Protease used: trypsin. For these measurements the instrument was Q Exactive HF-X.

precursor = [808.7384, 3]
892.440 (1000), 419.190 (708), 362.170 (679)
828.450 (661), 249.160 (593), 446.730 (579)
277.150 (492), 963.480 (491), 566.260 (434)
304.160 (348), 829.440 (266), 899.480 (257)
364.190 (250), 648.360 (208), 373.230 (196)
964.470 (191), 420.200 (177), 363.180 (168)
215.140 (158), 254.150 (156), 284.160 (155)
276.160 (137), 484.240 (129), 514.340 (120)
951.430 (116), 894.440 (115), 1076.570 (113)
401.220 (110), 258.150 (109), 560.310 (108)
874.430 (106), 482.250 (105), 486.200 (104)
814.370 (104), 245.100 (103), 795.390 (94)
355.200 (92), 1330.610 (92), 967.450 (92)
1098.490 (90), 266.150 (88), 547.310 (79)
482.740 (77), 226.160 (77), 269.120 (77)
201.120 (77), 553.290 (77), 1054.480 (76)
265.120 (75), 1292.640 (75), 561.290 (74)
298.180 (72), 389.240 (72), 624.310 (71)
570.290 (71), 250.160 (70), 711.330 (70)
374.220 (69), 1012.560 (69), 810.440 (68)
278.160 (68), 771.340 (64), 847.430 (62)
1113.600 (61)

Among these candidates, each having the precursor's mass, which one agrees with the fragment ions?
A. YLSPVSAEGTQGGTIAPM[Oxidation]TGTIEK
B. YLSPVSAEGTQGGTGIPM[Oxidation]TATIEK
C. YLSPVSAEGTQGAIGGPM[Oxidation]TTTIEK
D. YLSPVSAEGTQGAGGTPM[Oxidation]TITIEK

A

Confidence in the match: 0.99
Interpreted peaks: a2 = 249.160 | y2-H2O = 258.150 | int(SPV-H2O) = 266.150 | y2 = 276.160 | b2 = 277.150 | int(SPV) = 284.160 | int(LSP) = 298.180 | int(PVSA) = 355.200 | b3 = 364.190 | y3 = 389.240 | y8^2 = 446.730 | y9^2 = 482.250 | int(PVSAE) = 484.240 | y5 = 547.310 | b5 = 560.310 | y6 = 648.360 | y7 = 795.390 | y8-CH4SO = 828.450 | b8 = 847.430 | y8-H2O = 874.430 | y8 = 892.440 | y9 = 963.480 | y10 = 1076.570 | b14-H2O = 1330.610